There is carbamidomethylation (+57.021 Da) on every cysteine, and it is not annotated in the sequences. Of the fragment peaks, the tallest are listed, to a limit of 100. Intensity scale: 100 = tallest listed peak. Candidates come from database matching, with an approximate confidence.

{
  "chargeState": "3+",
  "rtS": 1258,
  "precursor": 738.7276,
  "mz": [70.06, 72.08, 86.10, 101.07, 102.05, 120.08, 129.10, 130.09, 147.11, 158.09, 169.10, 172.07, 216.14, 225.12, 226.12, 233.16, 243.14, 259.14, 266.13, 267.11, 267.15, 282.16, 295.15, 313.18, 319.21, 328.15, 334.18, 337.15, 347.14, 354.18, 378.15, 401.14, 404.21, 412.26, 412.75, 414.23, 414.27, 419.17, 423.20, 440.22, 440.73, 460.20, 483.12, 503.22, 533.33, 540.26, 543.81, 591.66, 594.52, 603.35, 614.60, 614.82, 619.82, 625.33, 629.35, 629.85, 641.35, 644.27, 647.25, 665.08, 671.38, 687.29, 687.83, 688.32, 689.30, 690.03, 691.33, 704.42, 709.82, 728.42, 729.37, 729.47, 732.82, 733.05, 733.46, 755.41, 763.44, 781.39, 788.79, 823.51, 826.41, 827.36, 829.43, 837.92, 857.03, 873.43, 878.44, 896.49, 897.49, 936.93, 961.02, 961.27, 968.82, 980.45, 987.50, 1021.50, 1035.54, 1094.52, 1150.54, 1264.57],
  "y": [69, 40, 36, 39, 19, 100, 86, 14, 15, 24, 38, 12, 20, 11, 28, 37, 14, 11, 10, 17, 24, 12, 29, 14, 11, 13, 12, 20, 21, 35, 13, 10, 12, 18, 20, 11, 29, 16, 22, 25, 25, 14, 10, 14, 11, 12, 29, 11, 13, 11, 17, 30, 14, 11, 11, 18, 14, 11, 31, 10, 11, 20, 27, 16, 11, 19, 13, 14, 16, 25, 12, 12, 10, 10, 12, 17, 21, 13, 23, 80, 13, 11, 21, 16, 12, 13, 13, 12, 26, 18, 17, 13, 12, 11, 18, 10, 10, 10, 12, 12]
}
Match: FFQHEALFENKPLAQGPLK
Reliability: 0.90
Mods: none; Formula: C105H156N26O27; Theoretical neutral mass: 2213.1633 Da; Backbone bonds with an ion: 8 of 18; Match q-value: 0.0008; Source protein: 5'-nucleotidase, cytosolic IB (NT5C1B, F7AJ59); Protein's organism: Equus caballus; Residues the ladder does not order: H4-E5, A6-L7, F8-E9, N10-K11, P12-Q15, G16-L18
Peak annotations: immonium F (120.08); y1-H2O (129.10); y8 (823.51); immonium P (70.06); immonium L/I (86.10); int(AQGP) (354.18); y4 (414.27); b2 (295.15); b11-NH3²⁺ (687.83); a2 (267.15); b3 (423.20); y14²⁺ (763.44); y8²⁺ (412.26); y1 (147.11); y1-NH3 (130.09); int(LAQ) (313.18); b7 (873.43); y16²⁺ (896.49); y10²⁺ (533.33); b5 (689.30); y12²⁺ (671.38); precursor-NH3³⁺ (733.05)

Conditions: Sample organism: Equus caballus. The sample: material: spermatozoa; method: reversed-phase UHPLC, positive ESI, Q-TOF, auto MS/MS, label-free. For digestion, trypsin was used. MS/MS fragmentation: CID.